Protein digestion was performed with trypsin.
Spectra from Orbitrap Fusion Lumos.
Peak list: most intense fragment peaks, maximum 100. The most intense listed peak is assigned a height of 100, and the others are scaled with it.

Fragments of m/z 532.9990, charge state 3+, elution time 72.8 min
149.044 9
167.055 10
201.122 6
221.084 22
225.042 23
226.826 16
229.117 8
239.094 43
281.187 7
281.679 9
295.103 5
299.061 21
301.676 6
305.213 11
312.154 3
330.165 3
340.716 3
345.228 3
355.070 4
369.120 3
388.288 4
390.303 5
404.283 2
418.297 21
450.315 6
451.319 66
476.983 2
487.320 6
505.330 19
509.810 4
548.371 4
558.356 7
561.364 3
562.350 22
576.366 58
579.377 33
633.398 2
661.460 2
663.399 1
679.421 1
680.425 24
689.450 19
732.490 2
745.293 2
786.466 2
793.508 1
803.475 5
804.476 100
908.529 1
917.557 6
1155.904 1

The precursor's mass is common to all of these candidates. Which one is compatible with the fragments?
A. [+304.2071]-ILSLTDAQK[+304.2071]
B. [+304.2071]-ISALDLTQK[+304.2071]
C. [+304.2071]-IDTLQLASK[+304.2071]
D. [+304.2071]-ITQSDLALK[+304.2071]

Candidate B, [+304.2071]-ISALDLTQK[+304.2071]. Per candidate, the matched b and y ions number 3 for A, 12 for B, 2 for C and 2 for D.

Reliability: 0.99
Peak identities:
804.476,b5
451.319,y1
576.366,b3
579.377,y2
680.425,y3
562.350,y2-17
418.297,b1
505.330,b2
689.450,b4
305.213,tag ion
281.679,y2-17(2+)
229.117,int. LD
558.356,b3-18
201.122,int. LD-28
487.320,b2-18
917.557,b6
390.303,a1
548.371,a3
561.364,y2-18
340.716,y3(2+)
312.154,int. DLT-18
330.165,int. DLT
661.460,a4
786.466,b5-18
663.399,y3-17
908.529,y5
793.508,y4